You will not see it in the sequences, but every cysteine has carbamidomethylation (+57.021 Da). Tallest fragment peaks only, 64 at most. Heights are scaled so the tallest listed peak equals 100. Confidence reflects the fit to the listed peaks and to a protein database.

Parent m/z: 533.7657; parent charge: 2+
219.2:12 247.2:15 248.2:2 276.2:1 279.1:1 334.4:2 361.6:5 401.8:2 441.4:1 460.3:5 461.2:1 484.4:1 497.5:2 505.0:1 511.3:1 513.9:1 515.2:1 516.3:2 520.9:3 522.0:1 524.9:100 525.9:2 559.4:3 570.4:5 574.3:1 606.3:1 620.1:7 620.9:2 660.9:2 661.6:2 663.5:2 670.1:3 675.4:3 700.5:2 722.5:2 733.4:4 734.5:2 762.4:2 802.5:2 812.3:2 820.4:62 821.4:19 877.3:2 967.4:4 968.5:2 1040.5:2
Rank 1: VFSYEFFK
Est. probability: 99%
Not ruled out: n/a
Modifications: none | Calculated monoisotopic mass: 1065.5171 Da | Precursor mass error: -0.3 ppm | Intensity explained: 76% | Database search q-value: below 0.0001
Labelled peaks: 570.4 is y4, 733.4 is y5, 820.4 is y6, 967.4 is y7, 247.2 is b2, 497.5 is b4, 219.2 is a2, 524.9 is parent-H2O^2, 734.5 is y5+i, 821.4 is y6+i, 968.5 is y7+i

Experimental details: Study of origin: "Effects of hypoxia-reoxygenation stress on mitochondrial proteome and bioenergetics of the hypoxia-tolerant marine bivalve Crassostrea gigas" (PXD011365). Sample origin: Magallana gigas. Peptides were produced with trypsin as the protease. Fragmentation mode: CID. The fragment scans are low resolution (about ±0.5 m/z).